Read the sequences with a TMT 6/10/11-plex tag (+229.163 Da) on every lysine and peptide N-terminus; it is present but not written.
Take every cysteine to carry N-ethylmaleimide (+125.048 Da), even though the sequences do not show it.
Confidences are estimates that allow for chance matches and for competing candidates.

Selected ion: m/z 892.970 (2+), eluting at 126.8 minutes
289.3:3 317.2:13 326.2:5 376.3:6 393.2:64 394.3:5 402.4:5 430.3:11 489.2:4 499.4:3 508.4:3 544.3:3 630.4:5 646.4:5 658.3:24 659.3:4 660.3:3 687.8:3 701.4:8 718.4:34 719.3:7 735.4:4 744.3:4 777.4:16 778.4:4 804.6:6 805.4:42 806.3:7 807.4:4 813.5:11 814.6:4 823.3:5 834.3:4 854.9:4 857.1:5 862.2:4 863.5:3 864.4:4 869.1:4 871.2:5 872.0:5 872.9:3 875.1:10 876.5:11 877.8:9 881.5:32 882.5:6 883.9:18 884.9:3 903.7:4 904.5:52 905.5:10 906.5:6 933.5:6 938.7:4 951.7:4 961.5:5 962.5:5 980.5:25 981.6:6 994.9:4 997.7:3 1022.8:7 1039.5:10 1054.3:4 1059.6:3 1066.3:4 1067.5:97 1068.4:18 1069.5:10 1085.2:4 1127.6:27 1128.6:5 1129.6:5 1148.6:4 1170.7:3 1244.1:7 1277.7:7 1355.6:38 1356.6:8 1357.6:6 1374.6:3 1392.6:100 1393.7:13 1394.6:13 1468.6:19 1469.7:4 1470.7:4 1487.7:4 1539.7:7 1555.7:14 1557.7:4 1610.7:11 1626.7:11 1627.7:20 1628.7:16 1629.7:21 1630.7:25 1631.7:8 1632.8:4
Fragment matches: y3 +FAR 393.2, y6 +PLD 718.4, y7 +Y 881.5, y8 +V 980.5, y9 +F 1127.6, y10 +C 1355.6, y11 +L 1468.6, b1 +S 317.2, b2 +L 430.3, b3 +C 658.3, b4 +F 805.4, b5 +V 904.5, b6 +Y 1067.5, b8 +PL 1277.7, b9 +D 1392.6, b10 +F 1539.7, b11 +A 1610.7, y3-NH3 376.3, y6-NH3 701.4, y7-NH3 864.4, b9-H2O 1374.6, a1 289.3, a2 402.4, a3 630.4, a4 777.4, a5 876.5, a6 1039.5, parent-H2O 2+ 883.9, y3 13C 394.3, b3 13C 659.3, y6 13C 719.3, b4 13C 806.3, y7 13C 882.5, b5 13C 905.5, y8 13C 981.6, b6 13C 1068.4, y9 13C 1128.6, y10 13C 1356.6, b9 13C 1393.7, y11 13C 1469.7
Likeliest peptide: SLCFVYPLDFAR
Posterior probability: 0.99
Mods: only the fixed ones; Monoisotopic mass: 1783.9170 Da; Matched intensity: 68%; Cleavages seen: 10 of 11; Specificity: one end was not made by the enzyme

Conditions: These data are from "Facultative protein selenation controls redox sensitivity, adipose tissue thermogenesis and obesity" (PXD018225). The sample was prepared from Mus musculus. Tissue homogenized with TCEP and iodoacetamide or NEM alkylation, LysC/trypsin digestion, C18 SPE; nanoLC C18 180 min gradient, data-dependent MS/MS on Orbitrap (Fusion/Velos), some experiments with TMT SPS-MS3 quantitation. Digested with trypsin. Data were collected with CID fragmentation on LTQ Orbitrap Velos. Fragment m/z values are accurate only to about 0.5.